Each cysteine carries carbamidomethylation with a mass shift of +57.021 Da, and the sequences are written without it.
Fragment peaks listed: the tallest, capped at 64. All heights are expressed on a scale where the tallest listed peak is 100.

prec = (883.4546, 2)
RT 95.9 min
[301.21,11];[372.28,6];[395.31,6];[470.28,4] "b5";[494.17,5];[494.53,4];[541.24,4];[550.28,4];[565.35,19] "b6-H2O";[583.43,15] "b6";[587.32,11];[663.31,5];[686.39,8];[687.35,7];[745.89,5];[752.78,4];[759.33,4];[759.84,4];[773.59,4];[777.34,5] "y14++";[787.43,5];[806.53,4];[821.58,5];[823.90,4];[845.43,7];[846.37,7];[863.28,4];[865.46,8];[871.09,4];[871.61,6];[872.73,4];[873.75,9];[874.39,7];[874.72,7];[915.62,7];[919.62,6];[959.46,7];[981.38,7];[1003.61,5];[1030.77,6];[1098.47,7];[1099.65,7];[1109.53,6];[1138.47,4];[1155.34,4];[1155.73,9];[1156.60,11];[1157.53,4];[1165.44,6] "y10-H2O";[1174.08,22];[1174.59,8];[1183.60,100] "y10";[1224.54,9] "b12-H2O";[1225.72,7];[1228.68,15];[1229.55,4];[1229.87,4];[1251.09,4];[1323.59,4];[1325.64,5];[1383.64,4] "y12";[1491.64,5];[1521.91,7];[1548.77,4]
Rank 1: VLVASIPEFSQADAYR (0.90)
Modified residues: none; Chemical formula: C80H124N20O25; Precursor mass error: -5.7 ppm; Explained intensity: 31%; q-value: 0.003; Protein match: Adaptor protein ClpS core domain-containing protein (AB1Y20_001082, A0AB34K782); Organism: Prymnesium parvum; Residues the ladder does not order: V1-L2, V3-A4, P7-R16

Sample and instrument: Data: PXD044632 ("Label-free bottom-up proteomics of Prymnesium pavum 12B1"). Origin (species): Prymnesium parvum. Protease: trypsin. Instrument used: Orbitrap Fusion. Fragmentation used: CID. Low-resolution MS/MS; allow 0.5 m/z on fragment masses.